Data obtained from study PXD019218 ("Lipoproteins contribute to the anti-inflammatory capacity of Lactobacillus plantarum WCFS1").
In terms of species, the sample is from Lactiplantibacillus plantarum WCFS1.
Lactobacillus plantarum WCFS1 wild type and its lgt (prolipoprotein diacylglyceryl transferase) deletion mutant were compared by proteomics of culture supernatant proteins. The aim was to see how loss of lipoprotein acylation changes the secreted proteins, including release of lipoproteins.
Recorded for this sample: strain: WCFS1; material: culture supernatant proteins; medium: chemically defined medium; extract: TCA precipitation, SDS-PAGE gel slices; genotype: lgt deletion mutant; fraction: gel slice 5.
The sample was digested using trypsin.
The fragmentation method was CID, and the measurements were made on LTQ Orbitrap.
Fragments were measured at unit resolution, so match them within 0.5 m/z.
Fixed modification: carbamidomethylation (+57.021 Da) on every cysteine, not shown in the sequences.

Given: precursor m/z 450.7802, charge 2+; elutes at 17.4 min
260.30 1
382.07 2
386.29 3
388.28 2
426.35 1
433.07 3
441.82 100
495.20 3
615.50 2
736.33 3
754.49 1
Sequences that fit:
- EGVNLKIK [99%]
Mods: none
Calculated mass: 899.5440 Da
Share of listed intensity explained: 93%
Bonds covered: 3 of 7
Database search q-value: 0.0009
Species: Lactiplantibacillus plantarum
Precursor neutral mass: 899.546 Da
Ions assigned:
441.82	precursor-H2O²⁺
386.29	y7²⁺
736.33	b7-H2O
495.20	b5-H2O
388.28	y3
260.30	y2